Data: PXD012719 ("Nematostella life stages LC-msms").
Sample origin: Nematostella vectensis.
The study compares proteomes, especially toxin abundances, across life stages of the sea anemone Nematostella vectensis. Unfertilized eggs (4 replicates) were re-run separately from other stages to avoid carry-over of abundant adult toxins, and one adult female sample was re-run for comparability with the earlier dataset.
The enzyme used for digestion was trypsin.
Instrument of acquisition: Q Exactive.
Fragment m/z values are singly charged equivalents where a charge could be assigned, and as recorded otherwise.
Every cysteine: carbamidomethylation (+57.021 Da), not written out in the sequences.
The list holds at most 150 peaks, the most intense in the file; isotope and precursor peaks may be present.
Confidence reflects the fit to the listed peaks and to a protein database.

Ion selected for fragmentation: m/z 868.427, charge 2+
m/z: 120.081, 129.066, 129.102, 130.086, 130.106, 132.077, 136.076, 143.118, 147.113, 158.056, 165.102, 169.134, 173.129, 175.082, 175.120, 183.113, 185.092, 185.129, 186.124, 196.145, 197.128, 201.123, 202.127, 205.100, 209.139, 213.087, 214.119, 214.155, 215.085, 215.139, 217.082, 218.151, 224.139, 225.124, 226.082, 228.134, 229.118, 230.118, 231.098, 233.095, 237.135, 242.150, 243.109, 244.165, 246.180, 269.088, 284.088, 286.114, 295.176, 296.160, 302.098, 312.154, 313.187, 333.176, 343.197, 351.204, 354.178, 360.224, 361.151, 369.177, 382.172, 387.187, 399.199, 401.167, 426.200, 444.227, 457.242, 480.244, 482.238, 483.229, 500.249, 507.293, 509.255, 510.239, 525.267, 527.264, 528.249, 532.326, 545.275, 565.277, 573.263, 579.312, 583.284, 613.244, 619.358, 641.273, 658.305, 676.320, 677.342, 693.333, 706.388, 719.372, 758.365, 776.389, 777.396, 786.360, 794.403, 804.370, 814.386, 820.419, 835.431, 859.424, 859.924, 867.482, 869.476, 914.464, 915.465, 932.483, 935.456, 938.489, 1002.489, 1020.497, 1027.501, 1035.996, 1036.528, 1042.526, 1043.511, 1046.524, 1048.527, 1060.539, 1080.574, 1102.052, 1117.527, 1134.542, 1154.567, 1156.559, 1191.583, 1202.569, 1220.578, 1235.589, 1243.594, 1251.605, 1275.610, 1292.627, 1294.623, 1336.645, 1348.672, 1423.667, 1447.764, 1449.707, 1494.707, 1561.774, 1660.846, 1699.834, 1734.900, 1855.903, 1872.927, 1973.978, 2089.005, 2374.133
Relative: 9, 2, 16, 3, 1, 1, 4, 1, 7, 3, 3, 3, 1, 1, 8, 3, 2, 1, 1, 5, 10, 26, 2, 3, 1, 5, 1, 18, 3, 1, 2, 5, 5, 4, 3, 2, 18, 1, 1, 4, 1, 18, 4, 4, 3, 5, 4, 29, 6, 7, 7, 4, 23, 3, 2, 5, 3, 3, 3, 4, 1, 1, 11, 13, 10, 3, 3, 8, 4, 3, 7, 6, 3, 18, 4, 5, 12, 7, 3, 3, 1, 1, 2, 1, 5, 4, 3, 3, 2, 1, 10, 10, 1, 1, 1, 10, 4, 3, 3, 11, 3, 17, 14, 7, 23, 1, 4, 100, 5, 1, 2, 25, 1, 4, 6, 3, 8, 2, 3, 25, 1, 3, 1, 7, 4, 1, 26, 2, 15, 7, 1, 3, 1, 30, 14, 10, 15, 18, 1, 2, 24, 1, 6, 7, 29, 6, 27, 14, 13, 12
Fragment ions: 120.08: imm(F) | 175.12: y1 | 185.09: SP internal | 185.13: LA internal | 205.10: MT-CO internal | 214.16: a2 | 215.09: MT-H2O internal | 217.08: ES internal | 224.14: b2-H2O | 225.12: b2-NH3 | 233.10: MT internal | 242.15: b2 | 295.18: b3-H2O | 296.16: b3-NH3 | 313.19: b3 | 361.15: TMQ internal | 401.17: PESS internal | 444.23: b4 | 527.26: b5-H2O | 528.25: b5-NH3 | 532.33: y4 | 545.28: b5 | 619.36: y5 | 658.31: b6-H2O | 676.32: b6 | 706.39: y6 | 786.36: b7-H2O | 804.37: b7 | 835.43: y7 | 859.42: precursor-H2O++ | 859.92: precursor-H2O++ isotope | 914.46: y8-H2O | 915.47: y8-NH3 | 932.48: y8 | 1042.53: y9-H2O | 1043.51: y9-NH3 | 1060.54: y9 | 1191.58: y10 | 1275.61: y11-NH3 | 1292.63: y11 | 1423.67: y12 | 1494.71: y13
Likeliest peptide: QLAMTMQPESSPFIR
Estimated probability: 99%
Modified residues: none | Molecular formula: C75H122N20O23S2 | Calculated mass: 1734.8433 Da | Cleavages seen: 11 of 14 | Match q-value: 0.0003 | Protein's organism: Nematostella vectensis | Measured neutral mass: 1734.839 Da